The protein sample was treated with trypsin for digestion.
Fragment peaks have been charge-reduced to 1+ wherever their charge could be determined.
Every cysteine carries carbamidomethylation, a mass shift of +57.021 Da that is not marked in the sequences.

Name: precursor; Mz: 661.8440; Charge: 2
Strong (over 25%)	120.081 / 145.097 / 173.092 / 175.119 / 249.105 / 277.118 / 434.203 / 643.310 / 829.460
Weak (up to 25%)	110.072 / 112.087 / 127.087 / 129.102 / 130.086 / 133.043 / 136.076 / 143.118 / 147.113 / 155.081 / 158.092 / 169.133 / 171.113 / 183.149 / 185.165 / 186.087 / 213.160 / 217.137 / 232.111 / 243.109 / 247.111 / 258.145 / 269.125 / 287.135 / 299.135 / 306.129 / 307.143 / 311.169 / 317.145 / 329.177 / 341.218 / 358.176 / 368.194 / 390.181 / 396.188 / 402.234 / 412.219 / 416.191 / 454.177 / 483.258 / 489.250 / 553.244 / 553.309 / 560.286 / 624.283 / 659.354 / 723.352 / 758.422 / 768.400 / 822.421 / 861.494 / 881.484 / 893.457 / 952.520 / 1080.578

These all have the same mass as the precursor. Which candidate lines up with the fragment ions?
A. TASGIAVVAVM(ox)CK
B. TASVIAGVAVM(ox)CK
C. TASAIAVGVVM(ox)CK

Best fit: A
Matches (b and y ions) = 10 for A, 7 for B and 5 for C.

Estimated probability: 0.99
Peak identities: 129.10 (y1-H2O), 130.09 (y1-NH3), 133.04 (immonium C(cam)), 145.10 (a2), 147.11 (y1), 155.08 (b2-H2O), 173.09 (b2), 258.15 (int(SGI)), 299.14 (b4-H2O), 307.14 (y2), 317.15 (b4), 341.22 (int(GIAV)), 390.18 (y3-CH4SO), 412.22 (b5-H2O), 454.18 (y3), 483.26 (b6-H2O), 489.25 (y4-CH4SO), 553.24 (y4), 560.29 (y5-CH4SO), 624.28 (y5), 659.35 (y6-CH4SO), 723.35 (y6), 758.42 (y7-CH4SO), 822.42 (y7), 829.46 (y8-CH4SO), 893.46 (y8)